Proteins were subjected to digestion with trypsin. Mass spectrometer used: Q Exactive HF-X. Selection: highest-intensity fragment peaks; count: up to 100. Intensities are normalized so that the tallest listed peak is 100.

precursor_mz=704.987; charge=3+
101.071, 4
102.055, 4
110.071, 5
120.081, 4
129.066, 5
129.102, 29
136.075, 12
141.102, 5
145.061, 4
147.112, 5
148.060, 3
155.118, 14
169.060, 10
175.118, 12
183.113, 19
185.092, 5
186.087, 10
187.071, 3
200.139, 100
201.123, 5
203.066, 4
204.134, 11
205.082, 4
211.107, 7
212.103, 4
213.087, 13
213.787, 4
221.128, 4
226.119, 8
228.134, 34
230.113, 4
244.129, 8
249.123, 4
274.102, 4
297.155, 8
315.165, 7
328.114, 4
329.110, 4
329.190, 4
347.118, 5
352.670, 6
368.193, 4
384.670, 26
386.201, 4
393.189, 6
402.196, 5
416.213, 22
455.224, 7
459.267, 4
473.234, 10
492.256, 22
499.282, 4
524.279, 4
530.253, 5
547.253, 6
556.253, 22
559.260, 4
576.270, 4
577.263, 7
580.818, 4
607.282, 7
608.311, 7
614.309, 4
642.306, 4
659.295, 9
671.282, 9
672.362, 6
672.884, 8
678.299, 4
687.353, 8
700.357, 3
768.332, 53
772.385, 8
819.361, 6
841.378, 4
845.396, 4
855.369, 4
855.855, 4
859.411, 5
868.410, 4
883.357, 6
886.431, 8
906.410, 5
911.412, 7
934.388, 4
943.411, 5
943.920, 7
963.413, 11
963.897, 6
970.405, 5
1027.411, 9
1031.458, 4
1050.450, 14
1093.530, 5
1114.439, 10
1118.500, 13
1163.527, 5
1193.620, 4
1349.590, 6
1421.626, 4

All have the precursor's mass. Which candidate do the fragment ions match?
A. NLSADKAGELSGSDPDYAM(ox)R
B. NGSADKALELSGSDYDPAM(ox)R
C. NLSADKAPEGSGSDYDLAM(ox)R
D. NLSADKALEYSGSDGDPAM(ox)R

A fits best.

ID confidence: 99%
Peak assignments: internal AG-CO (101.07), imm(E) (102.06), internal AG (129.07), imm(Y) (136.08), internal SG (145.06), y1 (175.12), internal LS-H2O (183.11), internal DP-CO (185.09), internal AD (187.07), a2 (200.14), internal LS (201.12), internal SD (203.07), b2-NH3 (211.11), internal DP (213.09), b2 (228.13), internal DK (244.13), internal SAD (274.10), b3-H2O (297.16), b3 (315.17), internal DPD (328.11), y3-CH4SO (329.19), internal SGSD (347.12), y6-CH4SO^2+ (352.67), b4-H2O (368.19), y6^2+ (384.67), b4 (386.20), y3 (393.19), internal SADK (402.20), y4-CH4SO (492.26), y4 (556.25), b13-NH3^2+ (607.28), y5 (671.28), a7 (672.36), b7 (700.36), y6 (768.33), y7-CH4SO (819.36), y16-H2O^2+ (855.37), y16-NH3^2+ (855.86), b9-H2O (868.41), y7 (883.36), b9 (886.43), y18-CH4SO^2+ (911.41), y18^2+ (943.41), y18^2+ isotope (943.92), y9-CH4SO (963.41), y9 (1027.41), y10-CH4SO (1050.45), y10 (1114.44), y11-CH4SO (1163.53), y13-CH4SO (1349.59)